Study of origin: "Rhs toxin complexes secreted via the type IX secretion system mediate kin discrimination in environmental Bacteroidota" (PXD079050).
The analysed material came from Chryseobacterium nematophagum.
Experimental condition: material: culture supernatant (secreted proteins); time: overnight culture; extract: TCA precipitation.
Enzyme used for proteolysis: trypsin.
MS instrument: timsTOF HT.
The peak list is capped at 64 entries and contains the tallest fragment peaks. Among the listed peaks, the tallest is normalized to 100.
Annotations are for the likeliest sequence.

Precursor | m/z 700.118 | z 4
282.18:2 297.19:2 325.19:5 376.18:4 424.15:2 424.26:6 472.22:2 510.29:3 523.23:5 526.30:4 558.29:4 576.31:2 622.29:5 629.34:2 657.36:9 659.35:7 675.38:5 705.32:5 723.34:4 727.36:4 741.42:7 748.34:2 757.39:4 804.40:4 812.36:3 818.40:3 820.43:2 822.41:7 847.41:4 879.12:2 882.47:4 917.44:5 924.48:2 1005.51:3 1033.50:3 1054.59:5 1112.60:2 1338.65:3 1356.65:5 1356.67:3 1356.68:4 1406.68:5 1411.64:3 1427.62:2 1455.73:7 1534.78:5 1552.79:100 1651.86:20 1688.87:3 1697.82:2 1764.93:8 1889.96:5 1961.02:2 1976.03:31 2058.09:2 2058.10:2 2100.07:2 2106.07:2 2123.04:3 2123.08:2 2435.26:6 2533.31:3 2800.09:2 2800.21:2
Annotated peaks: 526.30 -> y4+, 741.42 -> y6+ +SK, 1112.60 -> y9+ +EEI, 1356.67 -> y11+ +ED, 1455.73 -> y12+ +V, 1552.79 -> y13+ +P, 1651.86 -> y14+ +V, 1764.93 -> y15+ +I, 1976.03 -> y17+ +PN, 659.35 -> y17+++, 2123.08 -> y18+ +M[Oxidation], 757.39 -> y19+++ +F, 675.38 -> b6+, 822.41 -> b7+ +M[Oxidation], 1033.50 -> b9+ +PN, 1338.65 -> y11-H2O+, 1534.78 -> y13-H2O+, 2106.07 -> y18-NH3+, 2533.31 -> y22-CH4SO+, 282.18 -> b3-H2O+, 510.29 -> b5-H2O+, 657.36 -> b6-H2O+, 804.40 -> b7-H2O+, 1005.51 -> a9+, 325.19 -> internal-PNI, 376.18 -> internal-VEF, 424.15 -> internal-EFM[Oxidation], 424.26 -> internal-PNIV, 523.23 -> internal-VEFM[Oxidation]
Assignment: VTVVEFM[Oxidation]PNIVPVEDEEISKHLEK [0.90]
Molecular formula: C125H201N29O41S; Theoretical neutral mass: 2796.4255 Da; Cleavages seen: 11 of 23; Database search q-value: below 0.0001; Protein: Dihydrolipoyl dehydrogenase (lpdA, A0A3M7TG06); Precursor neutral mass: 2796.443 Da